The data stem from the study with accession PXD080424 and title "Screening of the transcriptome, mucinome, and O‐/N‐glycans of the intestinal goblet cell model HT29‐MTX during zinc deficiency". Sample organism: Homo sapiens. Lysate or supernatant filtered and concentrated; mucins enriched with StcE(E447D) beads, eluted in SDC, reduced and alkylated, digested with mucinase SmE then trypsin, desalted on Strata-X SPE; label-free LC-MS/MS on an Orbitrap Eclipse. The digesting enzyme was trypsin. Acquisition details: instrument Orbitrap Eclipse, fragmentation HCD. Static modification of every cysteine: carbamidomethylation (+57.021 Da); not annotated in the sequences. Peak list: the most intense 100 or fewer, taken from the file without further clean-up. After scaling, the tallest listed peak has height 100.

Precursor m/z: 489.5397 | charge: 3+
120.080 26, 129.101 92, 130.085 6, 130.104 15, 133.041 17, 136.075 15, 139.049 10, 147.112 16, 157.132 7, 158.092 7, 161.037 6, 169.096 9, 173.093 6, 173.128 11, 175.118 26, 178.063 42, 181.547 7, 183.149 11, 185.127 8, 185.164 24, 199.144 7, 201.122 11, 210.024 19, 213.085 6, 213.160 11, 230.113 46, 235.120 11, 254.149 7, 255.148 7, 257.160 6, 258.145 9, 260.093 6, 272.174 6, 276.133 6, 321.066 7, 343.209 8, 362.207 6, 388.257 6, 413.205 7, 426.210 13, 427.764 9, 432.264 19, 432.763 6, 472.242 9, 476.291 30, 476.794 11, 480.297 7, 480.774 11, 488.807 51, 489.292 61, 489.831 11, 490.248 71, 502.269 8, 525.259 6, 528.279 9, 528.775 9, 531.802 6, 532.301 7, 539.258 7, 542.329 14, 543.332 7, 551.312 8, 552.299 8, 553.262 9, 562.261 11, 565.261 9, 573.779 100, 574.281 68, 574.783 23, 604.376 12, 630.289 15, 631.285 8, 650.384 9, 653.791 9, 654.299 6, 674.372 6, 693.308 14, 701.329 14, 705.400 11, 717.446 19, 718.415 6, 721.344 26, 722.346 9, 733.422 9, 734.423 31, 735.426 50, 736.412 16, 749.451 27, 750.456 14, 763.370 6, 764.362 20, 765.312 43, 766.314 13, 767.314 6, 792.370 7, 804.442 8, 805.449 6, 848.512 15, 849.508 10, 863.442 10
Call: CCPGRDPACFAR 0.98
Mods: only the fixed ones; Calculated monoisotopic mass: 1465.6013 Da; Matched intensity: 21%; From protein: Somatomedin-B and thrombospondin type-1 domain-containing protein (SBSPON, Q8IVN8); Order not fixed by the main ion series: G4-D6, P7-A8, C9-A11
Peaks accounted for:
120.08,imm. F
133.04,a1
158.09,y1-NH3
175.12,y1
321.07,b2
525.26,y9++
553.26,y4
565.26,y10-NH3++
573.78,y10++
574.28,y10++ 13C
574.78,y10++ 13C2
653.79,y11++
654.30,y11++ 13C
721.34,y6
722.35,y6 13C